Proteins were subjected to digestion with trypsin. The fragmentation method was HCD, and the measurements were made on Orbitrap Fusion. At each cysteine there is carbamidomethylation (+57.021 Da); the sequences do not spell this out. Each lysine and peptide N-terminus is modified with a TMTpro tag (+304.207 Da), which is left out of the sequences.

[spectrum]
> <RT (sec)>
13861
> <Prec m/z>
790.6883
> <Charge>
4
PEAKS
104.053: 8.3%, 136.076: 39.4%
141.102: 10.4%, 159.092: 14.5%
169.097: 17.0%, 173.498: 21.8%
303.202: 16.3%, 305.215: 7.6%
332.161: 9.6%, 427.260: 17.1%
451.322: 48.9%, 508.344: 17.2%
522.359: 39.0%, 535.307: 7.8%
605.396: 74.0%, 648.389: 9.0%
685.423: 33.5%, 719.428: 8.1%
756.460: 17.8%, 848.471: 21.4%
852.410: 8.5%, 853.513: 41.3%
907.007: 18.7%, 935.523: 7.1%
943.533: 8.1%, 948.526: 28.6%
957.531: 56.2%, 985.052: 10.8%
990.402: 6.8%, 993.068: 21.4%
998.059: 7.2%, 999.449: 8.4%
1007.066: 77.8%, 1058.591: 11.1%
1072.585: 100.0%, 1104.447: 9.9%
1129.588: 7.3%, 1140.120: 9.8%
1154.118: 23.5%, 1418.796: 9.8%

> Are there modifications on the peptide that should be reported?
No reportable modification.

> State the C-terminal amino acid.
Lysine, i.e. K.

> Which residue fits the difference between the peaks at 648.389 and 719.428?
Subtraction gives 71.039, which matches the residue mass of alanine (A) (71.037).

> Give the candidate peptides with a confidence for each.
TELAEPIAIRPTSETVMYPAYAK (prob. 99%)

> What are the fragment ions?
104.053,Imm-M
136.076,Imm-Y
141.102,int(PA-CO)
169.097,int(PA)
305.215,tag ion
332.161,int(YPA)
427.260,y5^2
451.322,y1
522.359,y2
535.307,b2
648.389,b3
685.423,y3
719.428,b4
756.460,y4
848.471,b5
853.513,y5
907.007,b14^2
948.526,b15-H2O^2
957.531,b15^2
998.059,b16-H2O^2
1007.066,b16^2
1072.585,b17^2
1154.118,b18^2

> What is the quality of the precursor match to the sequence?
+1.8 ppm, based on a calculated m/z of 790.6868.

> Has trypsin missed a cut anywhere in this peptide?
No site was missed.

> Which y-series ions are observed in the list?
y1, y2, y3, y4 and y5.